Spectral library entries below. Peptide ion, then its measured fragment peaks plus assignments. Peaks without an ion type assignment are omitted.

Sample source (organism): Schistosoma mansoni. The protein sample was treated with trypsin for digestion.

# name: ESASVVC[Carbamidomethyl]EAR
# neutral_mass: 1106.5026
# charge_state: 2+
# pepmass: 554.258
         mass Intensity (%)           ion
       84.045             4 E-H2O immonium
      102.055             5            a1
      131.081             7    int(SA-CO)
      141.066             5   int(SA-H2O)
      159.076             5       int(SA)
      159.113             5    int(SV-CO)
      175.119            13            y1
      187.108             2       int(SV)
      189.087             6            a2
      199.071             9        b2-H2O
      217.082             3            b2
      228.098             2  int(SAS-H2O)
      246.109             1      int(SAS)
      246.156            17            y2
      260.106             2 int(VC[Carbamidomethyl])
      270.109             5        b3-H2O
      357.140            11        b4-H2O
      361.118             1 int(C[Carbamidomethyl]EA)
      375.198             3            y3
      456.210             1        b5-H2O
      518.203             3        y4-NH3
      535.229            43            y4
      617.268             2        y5-NH3
      634.298           100            y5
      733.366            34            y6
      820.398            38            y7
      891.436            20            y8
      978.459             3            y9
Probability correct: 99%